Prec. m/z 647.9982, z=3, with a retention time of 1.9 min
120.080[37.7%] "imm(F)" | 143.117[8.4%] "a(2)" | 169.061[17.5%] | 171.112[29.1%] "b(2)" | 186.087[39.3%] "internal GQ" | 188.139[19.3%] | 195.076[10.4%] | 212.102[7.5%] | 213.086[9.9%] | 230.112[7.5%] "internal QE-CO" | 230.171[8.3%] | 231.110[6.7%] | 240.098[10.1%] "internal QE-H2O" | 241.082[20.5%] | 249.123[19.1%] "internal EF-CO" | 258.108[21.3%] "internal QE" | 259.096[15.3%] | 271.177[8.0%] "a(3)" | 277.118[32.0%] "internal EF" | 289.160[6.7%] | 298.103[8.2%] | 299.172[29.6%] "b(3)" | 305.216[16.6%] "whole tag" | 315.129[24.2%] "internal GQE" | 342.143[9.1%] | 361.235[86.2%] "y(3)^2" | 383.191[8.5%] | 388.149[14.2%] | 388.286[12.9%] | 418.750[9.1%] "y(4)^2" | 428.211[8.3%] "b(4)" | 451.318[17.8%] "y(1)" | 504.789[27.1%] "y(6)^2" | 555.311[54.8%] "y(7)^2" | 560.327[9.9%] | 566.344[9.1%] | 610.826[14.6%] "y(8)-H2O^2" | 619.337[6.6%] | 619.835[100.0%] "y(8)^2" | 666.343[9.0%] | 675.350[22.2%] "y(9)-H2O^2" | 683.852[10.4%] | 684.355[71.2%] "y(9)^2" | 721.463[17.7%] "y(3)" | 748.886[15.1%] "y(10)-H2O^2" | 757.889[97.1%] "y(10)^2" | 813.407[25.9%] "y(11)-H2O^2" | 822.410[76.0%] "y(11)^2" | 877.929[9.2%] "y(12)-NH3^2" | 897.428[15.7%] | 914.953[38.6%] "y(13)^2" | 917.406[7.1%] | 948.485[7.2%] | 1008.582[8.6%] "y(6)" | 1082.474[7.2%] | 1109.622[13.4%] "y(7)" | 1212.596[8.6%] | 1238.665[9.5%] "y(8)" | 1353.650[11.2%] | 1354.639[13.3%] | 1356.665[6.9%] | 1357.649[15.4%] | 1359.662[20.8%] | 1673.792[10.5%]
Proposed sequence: LGQEFEETTADNRK[TMTpro]
Confidence in the match: 99%
Modified residues: a TMTpro tag on K14 | Monoisotopic mass: 1940.9764 Da | Precursor mass error: -1.9 ppm | From protein: Myelin P2 protein (PMP2, P02689) | Position in protein: 67-80 | Measured neutral mass: 1940.973 Da

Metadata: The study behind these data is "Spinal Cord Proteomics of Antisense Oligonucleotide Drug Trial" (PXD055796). The sample analysed here came from Homo sapiens. Conditions of this sample: run type: fraction series; material: spinal cord tissue; extract: high-pH reversed-phase peptide fraction; fraction: 28. Proteins were subjected to digestion with trypsin. Instrument used: Orbitrap Astral. Fragmentation used: HCD.